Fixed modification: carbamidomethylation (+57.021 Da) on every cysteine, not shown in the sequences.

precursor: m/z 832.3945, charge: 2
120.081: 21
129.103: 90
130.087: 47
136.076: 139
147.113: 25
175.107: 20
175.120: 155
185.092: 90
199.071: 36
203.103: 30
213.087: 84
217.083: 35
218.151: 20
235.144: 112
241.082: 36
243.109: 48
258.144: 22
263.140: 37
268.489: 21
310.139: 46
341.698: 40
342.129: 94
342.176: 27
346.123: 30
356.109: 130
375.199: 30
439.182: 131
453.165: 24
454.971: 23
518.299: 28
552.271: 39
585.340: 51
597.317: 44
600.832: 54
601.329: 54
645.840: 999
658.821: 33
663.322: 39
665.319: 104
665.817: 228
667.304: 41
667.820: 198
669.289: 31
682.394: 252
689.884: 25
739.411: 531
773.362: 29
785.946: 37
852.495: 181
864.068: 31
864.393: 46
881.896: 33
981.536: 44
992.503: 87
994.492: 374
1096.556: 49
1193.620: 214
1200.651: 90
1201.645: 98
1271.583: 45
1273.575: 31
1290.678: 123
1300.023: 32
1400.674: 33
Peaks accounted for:
mz,ion
175.120,y1 +R
375.199,y3 +AE
585.340,y5 +PL
682.394,y6 +P
739.411,y7 +G
852.495,y8 +L
981.536,y9 +E
1096.556,y10 +D
1193.620,y11 +P
597.317,y11++
1290.678,y12 +P
645.840,y12++
241.082,b2-H2O
356.109,b3-H2O
453.165,b4-H2O
1271.583,b12-H2O
346.123,a3
185.092,internal DP-CO
213.087,internal DP
310.139,internal DPP
342.129,internal EDP
439.182,internal EDPP
552.271,internal PPDEL
Assignment: (ac)-SEDPPDELGPPLAER (confidence 99%)
Molecular formula: C71H110N18O28
Mass error: +0.5 ppm
Matched intensity: 57%
Observed mass: 1662.774 Da

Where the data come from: Sample origin: Homo sapiens. Protease for the digest: trypsin. Peptides were fragmented with HCD.